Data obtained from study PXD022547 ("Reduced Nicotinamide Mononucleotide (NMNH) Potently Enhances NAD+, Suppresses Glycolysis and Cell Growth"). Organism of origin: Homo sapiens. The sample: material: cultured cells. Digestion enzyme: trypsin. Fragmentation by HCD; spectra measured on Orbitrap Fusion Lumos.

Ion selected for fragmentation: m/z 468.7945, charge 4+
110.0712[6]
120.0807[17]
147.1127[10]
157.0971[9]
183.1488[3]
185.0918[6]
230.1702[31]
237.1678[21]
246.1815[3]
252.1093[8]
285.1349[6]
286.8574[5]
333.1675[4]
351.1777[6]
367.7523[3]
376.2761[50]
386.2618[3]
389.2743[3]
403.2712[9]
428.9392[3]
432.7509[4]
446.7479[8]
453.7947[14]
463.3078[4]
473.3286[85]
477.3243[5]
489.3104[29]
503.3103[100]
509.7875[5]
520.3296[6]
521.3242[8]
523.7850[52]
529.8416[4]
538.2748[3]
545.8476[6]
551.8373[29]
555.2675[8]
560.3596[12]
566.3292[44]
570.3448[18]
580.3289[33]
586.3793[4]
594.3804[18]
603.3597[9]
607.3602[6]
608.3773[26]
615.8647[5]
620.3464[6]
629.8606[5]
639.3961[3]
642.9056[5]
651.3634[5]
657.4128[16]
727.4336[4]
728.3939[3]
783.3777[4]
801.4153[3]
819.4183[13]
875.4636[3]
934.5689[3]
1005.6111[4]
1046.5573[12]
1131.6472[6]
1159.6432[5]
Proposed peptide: [+229.1629]-FK[+229.1629]AEAPLPSPK[+229.1629], probability 99%
Calculated monoisotopic mass: 1871.1489 Da; Explained intensity: 50%; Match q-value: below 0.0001; Source protein: Neuroblast differentiation-associated protein AHNAK (AHNAK, Q09666); Position in protein: 5102-5112; Protein's organism: Homo sapiens; Precursor neutral mass: 1871.149 Da; Residues whose order the peaks leave open: F1-K2
Identified fragments: imm F at 120.0807, internal PS-28 at 157.0971, internal PS at 185.0918, intact tag at 230.1702, y2^2+ at 237.1678, b2^2+ at 367.7523, y1 at 376.2761, b3^2+ at 403.2712, y2 at 473.3286, b5^2+ at 503.3103, b6^2+ at 551.8373, y3 at 560.3596, b7^2+ at 608.3773, y4-18 at 639.3961, y4 at 657.4128, b4 at 934.5689, b5 at 1005.6111